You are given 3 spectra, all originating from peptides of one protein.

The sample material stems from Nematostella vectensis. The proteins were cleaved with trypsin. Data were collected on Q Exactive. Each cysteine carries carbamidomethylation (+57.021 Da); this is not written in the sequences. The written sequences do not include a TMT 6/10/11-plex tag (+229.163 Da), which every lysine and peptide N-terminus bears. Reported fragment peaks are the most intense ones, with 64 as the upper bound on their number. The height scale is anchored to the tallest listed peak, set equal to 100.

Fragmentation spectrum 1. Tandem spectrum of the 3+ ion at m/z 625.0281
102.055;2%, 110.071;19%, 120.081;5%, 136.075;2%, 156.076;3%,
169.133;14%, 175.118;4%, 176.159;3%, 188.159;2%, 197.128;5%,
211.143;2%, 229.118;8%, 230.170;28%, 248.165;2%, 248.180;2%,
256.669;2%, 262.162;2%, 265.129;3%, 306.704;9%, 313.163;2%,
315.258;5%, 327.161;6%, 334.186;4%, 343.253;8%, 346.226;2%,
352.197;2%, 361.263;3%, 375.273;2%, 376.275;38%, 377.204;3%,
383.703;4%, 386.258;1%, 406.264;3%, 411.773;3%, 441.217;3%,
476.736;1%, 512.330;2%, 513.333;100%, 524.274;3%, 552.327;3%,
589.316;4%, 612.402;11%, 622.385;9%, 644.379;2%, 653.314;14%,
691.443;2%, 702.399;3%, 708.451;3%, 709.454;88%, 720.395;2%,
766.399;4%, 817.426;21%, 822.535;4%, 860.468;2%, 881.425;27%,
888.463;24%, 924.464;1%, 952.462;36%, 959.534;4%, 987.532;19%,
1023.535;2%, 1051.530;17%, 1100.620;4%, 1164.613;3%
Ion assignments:
y1 +K: 376.28
y2 +H: 513.33
y3 +V: 612.40
y3²⁺: 306.70
y4 +P: 709.45
y5 +I: 822.54
y5²⁺: 411.77
b1 +M(+15.99): 377.20
b2 +F: 524.27
b3 +E: 653.31
b4 +L: 766.40
b5 +D: 881.43
b6 +A: 952.46
b7 +V: 1051.53
b8 +I: 1164.61
y4-H2O: 691.44
b3-CH4SO: 589.32
b4-CH4SO: 702.40
b5-CH4SO: 817.43
b6-CH4SO: 888.46
b7-CH4SO: 987.53
b8-CH4SO: 1100.62
a6: 924.46
a7: 1023.54
internal-PV-CO: 169.13
internal-PV: 197.13
internal-IP: 211.14
internal-LD: 229.12
internal-PVH: 334.19
E immonium: 102.06
H immonium: 110.07
F immonium: 120.08
whole tag: 230.17
Sequences that fit:
#1 M(+15.99)FELDAVIPVHK (confidence 0.99)

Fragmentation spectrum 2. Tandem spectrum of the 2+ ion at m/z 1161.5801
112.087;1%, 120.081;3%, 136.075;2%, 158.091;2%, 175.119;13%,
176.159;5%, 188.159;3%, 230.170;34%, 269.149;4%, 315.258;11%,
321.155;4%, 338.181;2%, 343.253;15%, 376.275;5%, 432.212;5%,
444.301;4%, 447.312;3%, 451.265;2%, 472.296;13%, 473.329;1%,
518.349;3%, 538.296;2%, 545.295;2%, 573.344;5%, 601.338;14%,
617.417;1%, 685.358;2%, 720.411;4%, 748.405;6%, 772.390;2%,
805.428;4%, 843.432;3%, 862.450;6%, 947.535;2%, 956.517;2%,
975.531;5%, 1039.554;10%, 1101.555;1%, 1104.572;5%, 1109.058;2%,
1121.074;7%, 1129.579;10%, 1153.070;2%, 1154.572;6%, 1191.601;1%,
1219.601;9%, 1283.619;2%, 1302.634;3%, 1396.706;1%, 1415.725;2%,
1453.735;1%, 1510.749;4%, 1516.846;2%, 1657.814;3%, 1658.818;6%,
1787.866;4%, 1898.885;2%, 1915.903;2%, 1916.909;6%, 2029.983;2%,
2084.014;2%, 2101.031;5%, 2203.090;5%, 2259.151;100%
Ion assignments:
y1 +R: 175.12
y2 +Y: 338.18
y3 +L: 451.27
y4 +S: 538.30
y5 +F: 685.36
y6 +S: 772.39
y7 +A: 843.43
y8 +I: 956.52
b1 +I: 343.25
b2 +E: 472.30
b3 +E: 601.34
b4 +F: 748.41
b5 +G: 805.43
b6 +G: 862.45
b7 +L: 975.53
b8 +E: 1104.57
b9 +D: 1219.60
y1-NH3: 158.09
y2-NH3: 321.16
y9-CH4SO: 1039.55
y11-CH4SO: 1283.62
y12-CH4SO: 1396.71
y13-CH4SO: 1453.74
y14-CH4SO: 1510.75
y15-CH4SO: 1657.81
y17-CH4SO: 1915.90
b10-CH4SO: 1302.63
b11-CH4SO: 1415.73
a1: 315.26
a2: 444.30
a3: 573.34
a4: 720.41
a7: 947.54
a9: 1191.60
parent-CH4SO²⁺: 1129.58
parent-NH3²⁺: 1153.07
R-NH3 immonium: 112.09
F immonium: 120.08
Y immonium: 136.08
whole tag: 230.17
Sequences that fit:
#1 IEEFGGLEDM(+15.99)IASFSLYR (confidence 0.99)

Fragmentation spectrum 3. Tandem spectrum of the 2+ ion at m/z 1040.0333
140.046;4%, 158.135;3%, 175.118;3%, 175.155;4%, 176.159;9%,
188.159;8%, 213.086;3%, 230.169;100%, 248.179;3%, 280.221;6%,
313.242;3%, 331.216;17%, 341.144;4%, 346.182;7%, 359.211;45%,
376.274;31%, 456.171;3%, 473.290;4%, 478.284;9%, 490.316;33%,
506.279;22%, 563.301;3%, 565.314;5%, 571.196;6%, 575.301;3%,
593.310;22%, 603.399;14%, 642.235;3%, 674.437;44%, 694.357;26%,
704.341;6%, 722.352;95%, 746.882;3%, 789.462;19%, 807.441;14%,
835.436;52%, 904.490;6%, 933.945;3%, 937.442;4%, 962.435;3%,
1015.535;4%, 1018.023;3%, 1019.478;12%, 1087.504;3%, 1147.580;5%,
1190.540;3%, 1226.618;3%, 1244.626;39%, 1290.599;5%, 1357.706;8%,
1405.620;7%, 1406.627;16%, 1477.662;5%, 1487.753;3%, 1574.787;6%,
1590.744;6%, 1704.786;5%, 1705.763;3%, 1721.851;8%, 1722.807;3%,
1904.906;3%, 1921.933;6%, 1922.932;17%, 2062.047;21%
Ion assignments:
y1 +K: 376.27
y2 +N: 490.32
y3 +L: 603.40
y4 +A: 674.44
y5 +D: 789.46
y6 +D: 904.49
y8 +DQ: 1147.58
y9 +P: 1244.63
y10 +L: 1357.71
b1 +E: 359.21
b2 +F: 506.28
b3 +S: 593.31
b4 +E: 722.35
b5 +L: 835.44
b9: 1290.60
b10 +D: 1405.62
y2-NH3: 473.29
y9-H2O: 1226.62
b3-H2O: 575.30
b4-H2O: 704.34
a1: 331.22
a2: 478.28
a3: 565.31
a4: 694.36
a5: 807.44
internal-PD: 213.09
internal-PDQ: 341.14
internal-PDQD: 456.17
internal-PDQDD: 571.20
internal-PDQDDA: 642.24
whole tag: 230.17
Sequences that fit:
#1 EFSELPDQDDALNK (confidence 0.99)

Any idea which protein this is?
C2 domain-containing protein (NEMVEDRAFT_v1g98802, A7RZG6).